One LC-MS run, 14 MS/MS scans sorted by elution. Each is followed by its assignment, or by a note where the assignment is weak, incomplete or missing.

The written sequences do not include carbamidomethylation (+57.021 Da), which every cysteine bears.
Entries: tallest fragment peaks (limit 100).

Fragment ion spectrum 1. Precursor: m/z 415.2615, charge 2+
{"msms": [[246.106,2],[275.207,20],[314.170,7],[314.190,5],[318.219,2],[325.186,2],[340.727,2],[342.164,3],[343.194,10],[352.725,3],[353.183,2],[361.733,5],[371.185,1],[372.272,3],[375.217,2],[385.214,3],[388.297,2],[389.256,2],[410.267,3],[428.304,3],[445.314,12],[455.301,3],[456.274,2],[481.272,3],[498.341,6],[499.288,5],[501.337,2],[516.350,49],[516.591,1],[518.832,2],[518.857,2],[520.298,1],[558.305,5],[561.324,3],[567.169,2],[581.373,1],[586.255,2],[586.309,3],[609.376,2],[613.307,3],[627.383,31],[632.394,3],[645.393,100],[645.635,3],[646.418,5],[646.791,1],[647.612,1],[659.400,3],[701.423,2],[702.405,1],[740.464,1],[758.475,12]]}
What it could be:
1. ALEAGLKK, probability 99%
PTMs: none; Taxon: Flavobacterium johnsoniae; Peptide ends: one end was not made by the enzyme
What each peak is: 275.21: y2 +KK | 388.30: y3 +L | 445.31: y4 +G | 516.35: y5 +A | 645.39: y6 +E | 758.48: y7 +L | 314.17: b3 +ALE | 627.38: y6-H2O | 314.19: y6-H2O++ | 740.46: y7-H2O

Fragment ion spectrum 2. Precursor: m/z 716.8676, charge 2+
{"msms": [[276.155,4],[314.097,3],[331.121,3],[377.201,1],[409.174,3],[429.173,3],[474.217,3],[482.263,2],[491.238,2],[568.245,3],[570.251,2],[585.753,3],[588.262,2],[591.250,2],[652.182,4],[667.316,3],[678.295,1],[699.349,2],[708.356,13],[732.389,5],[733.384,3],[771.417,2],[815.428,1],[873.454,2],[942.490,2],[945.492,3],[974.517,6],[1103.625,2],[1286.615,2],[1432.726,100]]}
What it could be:
1. NSEKELIQNTEK, probability 99%
PTMs: none; Taxon: Flavobacterium johnsoniae; Peptide ends: one end was not made by the enzyme
What each peak is: 276.16: y2 +EK | 377.20: y3 +T | 491.24: y4 +N | 732.39: y6 +IQ | 974.52: y8 +EL | 331.12: b3 +NSE | 588.26: b5 +KE | 942.49: b8 +LIQ | 1286.62: b11 +NTE | 474.22: y4-NH3 | 314.10: b3-NH3 | 570.25: b5-H2O | 708.36: precursor-NH3++ | 1432.73: precursor

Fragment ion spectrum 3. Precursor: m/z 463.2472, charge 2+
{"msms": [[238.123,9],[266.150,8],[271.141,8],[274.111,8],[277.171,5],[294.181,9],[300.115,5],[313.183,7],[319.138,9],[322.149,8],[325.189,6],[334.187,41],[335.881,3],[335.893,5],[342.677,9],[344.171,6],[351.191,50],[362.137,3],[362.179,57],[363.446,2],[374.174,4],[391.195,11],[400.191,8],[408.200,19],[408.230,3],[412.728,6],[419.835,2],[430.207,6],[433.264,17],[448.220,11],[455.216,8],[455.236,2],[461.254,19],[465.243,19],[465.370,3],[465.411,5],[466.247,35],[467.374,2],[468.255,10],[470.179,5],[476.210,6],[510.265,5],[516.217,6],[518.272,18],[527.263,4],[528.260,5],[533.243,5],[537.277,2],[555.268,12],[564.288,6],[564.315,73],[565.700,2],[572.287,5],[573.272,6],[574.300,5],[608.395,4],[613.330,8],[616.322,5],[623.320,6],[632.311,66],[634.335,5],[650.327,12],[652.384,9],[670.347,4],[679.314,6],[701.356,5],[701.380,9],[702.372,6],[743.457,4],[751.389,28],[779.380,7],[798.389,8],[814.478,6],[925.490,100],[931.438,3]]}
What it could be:
1. [Glu->pyro-Glu]-ELHVGNFK, probability 70%
What each peak is: 294.18: y2 +FK | 408.23: y3 +N | 465.24: y4 +G | 564.32: y5 +V | 701.38: y6 +H | 351.19: y6++ | 362.18: b3 +[Glu->pyro-Glu]-ELH | 461.25: b4 +V | 518.27: b5 +G | 632.31: b6 +N | 779.38: b7 +F | 391.20: y3-NH3 | 448.22: y4-NH3 | 342.68: y6-NH3++ | 344.17: b3-H2O | 334.19: a3 | 751.39: a7 | 925.49: precursor | 271.14: internal VGN | 319.14: internal GNF | 408.20: internal HVGN

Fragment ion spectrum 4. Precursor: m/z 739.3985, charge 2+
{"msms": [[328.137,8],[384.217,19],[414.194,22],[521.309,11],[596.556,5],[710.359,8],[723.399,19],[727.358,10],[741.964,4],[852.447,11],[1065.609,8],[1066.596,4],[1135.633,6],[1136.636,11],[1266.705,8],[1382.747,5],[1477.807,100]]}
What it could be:
1. VNEAVLEKN[Deamidated]GYLK, probability 80%
What each peak is: 723.40: y6 | 852.45: y7 +E | 1135.63: y10 +AVL | 414.19: b4

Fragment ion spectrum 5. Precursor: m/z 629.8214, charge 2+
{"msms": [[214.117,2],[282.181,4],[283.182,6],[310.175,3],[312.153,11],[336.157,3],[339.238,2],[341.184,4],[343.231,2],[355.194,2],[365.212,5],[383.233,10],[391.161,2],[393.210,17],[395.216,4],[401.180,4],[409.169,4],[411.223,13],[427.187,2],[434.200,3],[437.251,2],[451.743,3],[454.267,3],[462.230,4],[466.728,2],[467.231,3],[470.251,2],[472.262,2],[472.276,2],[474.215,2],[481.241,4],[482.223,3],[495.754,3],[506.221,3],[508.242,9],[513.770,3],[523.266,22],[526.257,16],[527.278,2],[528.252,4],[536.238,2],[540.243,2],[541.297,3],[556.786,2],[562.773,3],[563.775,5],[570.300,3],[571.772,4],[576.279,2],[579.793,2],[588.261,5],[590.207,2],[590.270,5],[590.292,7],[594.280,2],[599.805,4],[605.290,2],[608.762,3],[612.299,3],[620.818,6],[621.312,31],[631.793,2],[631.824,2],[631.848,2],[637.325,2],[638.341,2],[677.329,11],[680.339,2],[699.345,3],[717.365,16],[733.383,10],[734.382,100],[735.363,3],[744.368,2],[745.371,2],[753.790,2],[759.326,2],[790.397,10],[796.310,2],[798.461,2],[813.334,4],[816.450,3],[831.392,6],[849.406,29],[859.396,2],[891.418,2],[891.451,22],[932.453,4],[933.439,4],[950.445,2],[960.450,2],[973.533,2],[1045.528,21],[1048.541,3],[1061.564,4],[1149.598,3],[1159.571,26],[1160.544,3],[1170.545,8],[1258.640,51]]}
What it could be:
1. VNLT[Dehydrated]DPGVNGYK, probability 80%
What each peak is: 310.18: y2 +YK | 481.24: y4 +NG | 637.33: y6 +GV | 734.38: y7 +P | 849.41: y8 +D | 932.45: y9 +T[Dehydrated] | 466.73: y9++ | 1045.53: y10 +L | 523.27: y10++ | 1159.57: y11 +N | 214.12: b2 +VN | 717.37: y7-NH3 | 831.39: y8-H2O | 571.77: y11-NH3++ | 393.21: b4-NH3 | 508.24: b5-NH3 | 605.29: b6-NH3 | 620.82: precursor-H2O++ | 621.31: precursor-NH3++ | 1258.64: precursor | 312.15: internal LT[Dehydrated]D | 434.20: internal VNGY

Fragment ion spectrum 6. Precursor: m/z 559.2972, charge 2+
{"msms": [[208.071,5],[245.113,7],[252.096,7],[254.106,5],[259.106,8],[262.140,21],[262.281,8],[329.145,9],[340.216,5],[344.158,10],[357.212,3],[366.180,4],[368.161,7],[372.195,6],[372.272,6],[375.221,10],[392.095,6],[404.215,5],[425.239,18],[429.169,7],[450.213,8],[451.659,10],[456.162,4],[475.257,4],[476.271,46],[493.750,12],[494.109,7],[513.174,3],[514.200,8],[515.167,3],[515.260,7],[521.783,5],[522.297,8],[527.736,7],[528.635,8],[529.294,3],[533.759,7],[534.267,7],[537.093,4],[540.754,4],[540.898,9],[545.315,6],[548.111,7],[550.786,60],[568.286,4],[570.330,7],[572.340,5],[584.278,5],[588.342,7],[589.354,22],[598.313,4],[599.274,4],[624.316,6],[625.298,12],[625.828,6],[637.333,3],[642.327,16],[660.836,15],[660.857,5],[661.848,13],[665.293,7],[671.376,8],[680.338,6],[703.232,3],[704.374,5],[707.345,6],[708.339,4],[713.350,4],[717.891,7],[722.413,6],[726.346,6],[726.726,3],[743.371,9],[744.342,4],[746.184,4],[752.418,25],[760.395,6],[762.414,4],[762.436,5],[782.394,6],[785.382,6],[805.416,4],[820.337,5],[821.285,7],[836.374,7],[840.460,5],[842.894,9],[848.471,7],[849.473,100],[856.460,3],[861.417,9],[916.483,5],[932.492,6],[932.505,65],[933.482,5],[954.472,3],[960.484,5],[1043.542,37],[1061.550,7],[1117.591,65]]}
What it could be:
1. GQT[Dehydrated]PYITIDK, probability 90%
PTMs: dehydration on T3
What each peak is: 262.14: y2 +DK | 375.22: y3 +I | 476.27: y4 +T | 589.35: y5 +I | 752.42: y6 +Y | 849.47: y7 +P | 425.24: y7++ | 932.51: y8 +T[Dehydrated] | 366.18: b4 | 642.33: b6 +YI | 743.37: b7 +T | 856.46: b8 +I | 245.11: y2-NH3 | 357.21: y3-H2O | 1043.54: y9-NH3 | 521.78: y9-H2O++ | 252.10: b3-NH3 | 624.32: b6-H2O | 625.30: b6-NH3 | 726.35: b7-NH3 | 954.47: b9-NH3 | 550.79: precursor-NH3++ | 1117.59: precursor | 344.16: internal T[Dehydrated]PY | 475.26: internal PYIT | 588.34: internal PYITI

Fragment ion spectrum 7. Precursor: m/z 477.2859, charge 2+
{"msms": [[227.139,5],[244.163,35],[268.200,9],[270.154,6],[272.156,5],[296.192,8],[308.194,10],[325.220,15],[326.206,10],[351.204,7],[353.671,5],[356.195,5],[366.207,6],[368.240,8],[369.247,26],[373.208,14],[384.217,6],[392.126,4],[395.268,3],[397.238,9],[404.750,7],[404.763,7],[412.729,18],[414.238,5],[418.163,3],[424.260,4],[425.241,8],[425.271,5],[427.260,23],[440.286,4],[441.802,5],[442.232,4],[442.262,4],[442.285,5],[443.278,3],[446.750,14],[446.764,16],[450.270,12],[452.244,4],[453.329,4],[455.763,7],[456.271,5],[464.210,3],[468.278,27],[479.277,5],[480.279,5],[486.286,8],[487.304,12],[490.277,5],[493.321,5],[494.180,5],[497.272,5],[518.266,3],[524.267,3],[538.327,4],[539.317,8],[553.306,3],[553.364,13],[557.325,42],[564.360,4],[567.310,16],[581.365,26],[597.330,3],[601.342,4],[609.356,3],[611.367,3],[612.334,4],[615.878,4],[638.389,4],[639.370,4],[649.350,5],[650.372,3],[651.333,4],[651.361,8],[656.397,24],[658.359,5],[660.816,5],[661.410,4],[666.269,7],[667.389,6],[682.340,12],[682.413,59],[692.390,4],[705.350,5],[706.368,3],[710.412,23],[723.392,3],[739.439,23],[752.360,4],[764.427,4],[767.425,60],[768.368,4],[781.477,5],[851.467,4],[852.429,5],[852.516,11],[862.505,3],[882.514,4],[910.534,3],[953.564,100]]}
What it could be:
1. TIT[Dehydrated]VALEPK, probability 45%
2. TLT[Dehydrated]VALEPK, probability 45%
I/L variants: identical fragment masses.
What each peak is, taking the likeliest candidate: 244.16: y2 +PK | 373.21: y3 +E | 486.29: y4 +L | 557.33: y5 +A | 656.40: y6 +V | 739.44: y7 +T[Dehydrated] | 852.52: y8 +I | 397.24: b4 | 468.28: b5 +A | 581.37: b6 +L | 710.41: b7 +E | 227.14: y2-NH3 | 539.32: y5-H2O | 638.39: y6-H2O | 639.37: y6-NH3 | 450.27: b5-H2O | 692.39: b7-H2O | 369.25: a4 | 440.29: a5 | 682.41: a7 | 953.56: precursor

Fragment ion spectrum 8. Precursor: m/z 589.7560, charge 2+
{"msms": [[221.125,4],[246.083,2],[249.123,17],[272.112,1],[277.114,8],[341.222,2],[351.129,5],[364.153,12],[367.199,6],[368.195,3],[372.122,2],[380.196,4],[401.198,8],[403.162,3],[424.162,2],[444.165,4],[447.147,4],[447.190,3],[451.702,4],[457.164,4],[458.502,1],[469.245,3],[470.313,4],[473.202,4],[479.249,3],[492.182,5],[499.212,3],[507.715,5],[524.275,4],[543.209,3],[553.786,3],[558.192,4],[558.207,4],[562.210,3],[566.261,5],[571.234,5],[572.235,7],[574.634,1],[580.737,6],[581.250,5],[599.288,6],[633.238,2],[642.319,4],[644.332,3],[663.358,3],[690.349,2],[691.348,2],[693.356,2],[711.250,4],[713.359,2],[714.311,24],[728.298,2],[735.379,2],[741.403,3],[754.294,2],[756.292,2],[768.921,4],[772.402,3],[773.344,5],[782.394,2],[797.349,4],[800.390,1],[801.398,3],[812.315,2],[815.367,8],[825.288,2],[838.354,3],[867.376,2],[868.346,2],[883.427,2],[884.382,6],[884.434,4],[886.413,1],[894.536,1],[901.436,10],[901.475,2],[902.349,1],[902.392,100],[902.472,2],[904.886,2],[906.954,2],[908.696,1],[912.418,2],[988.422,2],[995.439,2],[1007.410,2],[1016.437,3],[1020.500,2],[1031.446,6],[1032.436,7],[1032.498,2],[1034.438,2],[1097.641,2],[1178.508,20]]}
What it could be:
1. FESTDMTGYK, probability 99%
PTMs: none; Taxon: Flavobacterium johnsoniae; Peptide ends: one end was not made by the enzyme
What each peak is: 367.20: y3 +GYK | 599.29: y5 +MT | 714.31: y6 +D | 815.37: y7 +T | 902.39: y8 +S | 451.70: y8++ | 1031.45: y9 +E | 277.11: b2 +FE | 364.15: b3 +S | 812.32: b7 | 797.35: y7-H2O | 884.38: y8-H2O | 507.72: y9-NH3++ | 447.19: b4-H2O | 562.21: b5-H2O | 249.12: a2 | 581.25: precursor-NH3++ | 1178.51: precursor

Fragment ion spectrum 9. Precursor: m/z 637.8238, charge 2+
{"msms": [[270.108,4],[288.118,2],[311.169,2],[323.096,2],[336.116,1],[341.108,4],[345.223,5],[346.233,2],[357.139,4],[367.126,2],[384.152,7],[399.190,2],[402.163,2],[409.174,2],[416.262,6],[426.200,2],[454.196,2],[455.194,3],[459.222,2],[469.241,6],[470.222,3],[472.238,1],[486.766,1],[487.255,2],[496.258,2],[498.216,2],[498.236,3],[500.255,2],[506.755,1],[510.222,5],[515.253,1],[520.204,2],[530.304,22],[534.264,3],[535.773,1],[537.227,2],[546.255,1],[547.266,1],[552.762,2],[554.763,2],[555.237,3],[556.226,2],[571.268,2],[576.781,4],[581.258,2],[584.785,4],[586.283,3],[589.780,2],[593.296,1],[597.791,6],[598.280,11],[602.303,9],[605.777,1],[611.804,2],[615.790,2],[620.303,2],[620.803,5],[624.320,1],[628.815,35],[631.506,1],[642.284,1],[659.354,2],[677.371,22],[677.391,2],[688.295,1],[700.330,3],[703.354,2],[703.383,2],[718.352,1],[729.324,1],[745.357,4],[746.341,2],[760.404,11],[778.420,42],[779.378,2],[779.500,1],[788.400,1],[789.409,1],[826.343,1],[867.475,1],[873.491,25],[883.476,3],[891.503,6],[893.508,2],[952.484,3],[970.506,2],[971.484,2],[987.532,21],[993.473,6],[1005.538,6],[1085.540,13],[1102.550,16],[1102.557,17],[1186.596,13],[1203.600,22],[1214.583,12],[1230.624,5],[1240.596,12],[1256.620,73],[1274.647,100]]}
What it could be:
1. ATDNLT[Dehydrated]FNAGLR, probability 40%
What each peak is: 345.22: y3 +GLR | 416.26: y4 +A | 530.30: y5 +N | 677.37: y6 +F | 760.40: y7 +T[Dehydrated] | 873.49: y8 +L | 987.53: y9 +N | 1102.56: y10 +D | 1203.60: y11 +T | 602.30: y11++ | 288.12: b3 +ATD | 402.16: b4 +N | 515.25: b5 +L | 598.28: b6 +T[Dehydrated] | 745.36: b7 +F | 970.51: y9-NH3 | 1085.54: y10-NH3 | 1186.60: y11-NH3 | 593.30: y11-H2O++ | 270.11: b3-H2O | 384.15: b4-H2O | 498.22: b5-NH3 | 581.26: b6-NH3 | 628.82: precursor-H2O++ | 1274.65: precursor | 311.17: internal NLT[Dehydrated] | 426.20: internal DNLT[Dehydrated]

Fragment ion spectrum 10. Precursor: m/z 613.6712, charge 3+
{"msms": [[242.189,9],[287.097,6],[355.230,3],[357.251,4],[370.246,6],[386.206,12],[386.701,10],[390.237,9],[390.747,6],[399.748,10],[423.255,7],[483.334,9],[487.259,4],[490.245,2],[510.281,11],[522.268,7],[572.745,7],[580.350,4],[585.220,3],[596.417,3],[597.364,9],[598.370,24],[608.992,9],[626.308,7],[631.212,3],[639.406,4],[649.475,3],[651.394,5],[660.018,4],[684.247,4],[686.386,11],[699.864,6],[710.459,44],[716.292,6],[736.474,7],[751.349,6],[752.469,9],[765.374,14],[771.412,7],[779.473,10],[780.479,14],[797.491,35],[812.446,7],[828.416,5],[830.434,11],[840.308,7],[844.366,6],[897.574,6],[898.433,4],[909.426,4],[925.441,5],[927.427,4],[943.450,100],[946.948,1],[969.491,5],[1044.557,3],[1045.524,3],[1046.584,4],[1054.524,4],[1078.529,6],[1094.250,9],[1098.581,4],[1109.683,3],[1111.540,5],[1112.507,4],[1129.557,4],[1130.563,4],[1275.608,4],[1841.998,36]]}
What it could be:
1. KIGALNLSVN[Deamidated]GNFSYIK, probability 90%
PTMs: deamidation on N10; Taxon: Flavobacterium johnsoniae
What each peak is: 423.26: y3 +YIK | 771.41: y6 +NFS | 386.21: y6++ | 828.42: y7 +G | 943.45: y8 +N[Deamidated] | 1129.56: y10 +SV | 242.19: b2 +KI | 370.25: b4 +GA | 483.33: b5 +L | 597.36: b6 +N | 710.46: b7 +L | 797.49: b8 +S | 925.44: y8-H2O | 1111.54: y10-H2O | 1112.51: y10-NH3 | 580.35: b6-NH3 | 779.47: b8-H2O | 390.24: b8-H2O++ | 699.86: b14-H2O++ | 287.10: internal N[Deamidated]GN | 1130.56: y10 M+1

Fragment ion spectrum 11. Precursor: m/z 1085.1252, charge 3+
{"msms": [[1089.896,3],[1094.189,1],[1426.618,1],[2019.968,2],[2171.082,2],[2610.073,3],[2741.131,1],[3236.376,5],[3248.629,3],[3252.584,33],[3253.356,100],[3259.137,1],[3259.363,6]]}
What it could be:
1. N[Deamidated]GTQLECTNCTACIDECDHIMESVGLPK, probability 40%
2. NGTQ[Deamidated]LECTNCTACIDECDHIMESVGLPK, probability 10%
3. NGTQLECTNCTACIDECDHIMESVGLPK as its M+1 isotope, probability 5%
What each peak is, taking the likeliest candidate: 2610.07: y22 | 1426.62: y24++ +LE | 3253.36: precursor

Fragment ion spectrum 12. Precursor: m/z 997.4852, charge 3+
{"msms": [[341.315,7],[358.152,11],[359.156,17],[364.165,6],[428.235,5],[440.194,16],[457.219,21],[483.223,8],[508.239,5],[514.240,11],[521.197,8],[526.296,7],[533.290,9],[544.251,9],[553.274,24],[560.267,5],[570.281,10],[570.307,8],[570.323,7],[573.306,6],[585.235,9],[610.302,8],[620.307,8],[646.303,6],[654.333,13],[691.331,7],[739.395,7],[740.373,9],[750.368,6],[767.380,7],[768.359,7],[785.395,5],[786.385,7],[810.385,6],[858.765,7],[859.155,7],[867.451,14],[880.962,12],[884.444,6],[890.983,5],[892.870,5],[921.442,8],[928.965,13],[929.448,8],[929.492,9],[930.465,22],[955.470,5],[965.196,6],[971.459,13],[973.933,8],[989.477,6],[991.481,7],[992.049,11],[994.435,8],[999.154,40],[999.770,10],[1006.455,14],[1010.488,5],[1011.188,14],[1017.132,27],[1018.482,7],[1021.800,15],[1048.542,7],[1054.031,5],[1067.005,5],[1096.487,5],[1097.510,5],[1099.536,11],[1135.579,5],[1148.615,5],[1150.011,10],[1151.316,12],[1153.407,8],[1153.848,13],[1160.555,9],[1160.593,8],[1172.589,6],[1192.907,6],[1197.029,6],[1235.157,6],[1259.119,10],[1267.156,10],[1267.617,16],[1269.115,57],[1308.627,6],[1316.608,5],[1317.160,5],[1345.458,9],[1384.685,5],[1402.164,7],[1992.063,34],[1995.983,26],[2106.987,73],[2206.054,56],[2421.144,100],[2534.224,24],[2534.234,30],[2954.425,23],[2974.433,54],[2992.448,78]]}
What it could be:
1. GNWVLTNVSYPGSDYIKVN[Deamidated]SFDLADSK, probability 75%
What each peak is: 533.29: y5 | 1010.49: y18++ | 2106.99: y19 +S | 2206.05: y20 +V | 1160.56: y21++ +N | 2421.14: y22 +T | 2534.23: y23 +L | 1267.62: y23++ | 1317.16: y24++ +V | 358.15: b3 +GNW | 457.22: b4 +V | 570.31: b5 +L | 785.40: b7 +TN | 1259.12: y23-NH3++ | 1308.63: y24-NH3++ | 440.19: b4-NH3 | 553.27: b5-NH3 | 654.33: b6-NH3 | 767.38: b7-H2O | 768.36: b7-NH3 | 991.48: precursor-H2O+++

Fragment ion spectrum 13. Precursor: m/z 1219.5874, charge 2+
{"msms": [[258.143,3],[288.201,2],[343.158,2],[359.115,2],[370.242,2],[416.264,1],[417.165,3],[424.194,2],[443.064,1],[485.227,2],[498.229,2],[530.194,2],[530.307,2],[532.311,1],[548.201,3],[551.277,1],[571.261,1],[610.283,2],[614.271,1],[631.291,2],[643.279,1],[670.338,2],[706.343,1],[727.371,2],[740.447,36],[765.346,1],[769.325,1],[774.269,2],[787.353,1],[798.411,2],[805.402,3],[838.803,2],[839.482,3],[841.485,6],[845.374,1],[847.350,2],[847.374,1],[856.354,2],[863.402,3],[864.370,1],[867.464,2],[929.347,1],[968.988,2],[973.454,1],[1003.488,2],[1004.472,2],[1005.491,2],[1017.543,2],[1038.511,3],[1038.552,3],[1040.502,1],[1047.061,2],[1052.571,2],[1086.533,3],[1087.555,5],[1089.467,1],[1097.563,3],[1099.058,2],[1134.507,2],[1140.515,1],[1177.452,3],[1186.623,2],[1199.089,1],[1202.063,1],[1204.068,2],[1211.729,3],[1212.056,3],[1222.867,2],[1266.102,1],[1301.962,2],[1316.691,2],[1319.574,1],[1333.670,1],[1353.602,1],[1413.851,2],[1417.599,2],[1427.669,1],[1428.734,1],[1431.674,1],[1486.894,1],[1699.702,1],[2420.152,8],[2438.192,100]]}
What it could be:
1. N[Deamidated]ETAMLTTFNEVNMTPINQIR, probability 55%
2. NETAMLTTFNEVN[Deamidated]MTPINQIR, probability 25%
These differ only in where the modification sits.
What each peak is, taking the likeliest candidate: 288.20: y2 +IR | 416.26: y3 +Q | 530.31: y4 +N | 740.45: y6 +PI | 841.49: y7 +T | 1428.73: y12 | 1097.56: y19++ | 417.17: b4 | 548.20: b5 +M | 863.40: b8 +LTT | 1038.51: y18-NH3++ | 530.19: b5-H2O | 643.28: b6-H2O | 845.37: b8-H2O | 2438.19: precursor

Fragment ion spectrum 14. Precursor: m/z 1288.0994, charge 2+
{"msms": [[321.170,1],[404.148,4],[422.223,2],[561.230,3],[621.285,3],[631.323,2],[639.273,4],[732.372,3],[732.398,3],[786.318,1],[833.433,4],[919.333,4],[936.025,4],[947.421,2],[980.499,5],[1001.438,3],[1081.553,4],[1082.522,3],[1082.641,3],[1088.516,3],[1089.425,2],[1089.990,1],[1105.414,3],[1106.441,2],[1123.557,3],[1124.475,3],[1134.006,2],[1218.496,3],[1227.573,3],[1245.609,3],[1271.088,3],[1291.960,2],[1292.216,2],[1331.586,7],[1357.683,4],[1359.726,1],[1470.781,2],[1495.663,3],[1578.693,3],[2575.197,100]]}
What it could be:
1. TDIACAN[Deamidated]GDWILYTFTNPVTSSK, probability 85%
PTMs: deamidation on N7; Taxon: Flavobacterium johnsoniae
What each peak is: 321.17: y3 +SSK | 422.22: y4 +T | 732.40: y7 +NPV | 833.43: y8 +T | 980.50: y9 +F | 1081.55: y10 +T | 1357.68: y12 +LY | 1470.78: y13 +I | 561.23: b5 | 919.33: b9 | 1105.41: b10 +W | 1218.50: b11 +I | 1331.59: b12 +L | 1227.57: y11-NH3 | 786.32: b8-H2O | 1578.69: b14-NH3 | 2575.20: precursor

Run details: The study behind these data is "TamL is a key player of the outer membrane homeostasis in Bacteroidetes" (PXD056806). Source species: Flavobacterium johnsoniae. Conditions of this sample: medium: CYE medium. The digesting enzyme was trypsin. The mass spectrometer used for acquisition was timsTOF Pro.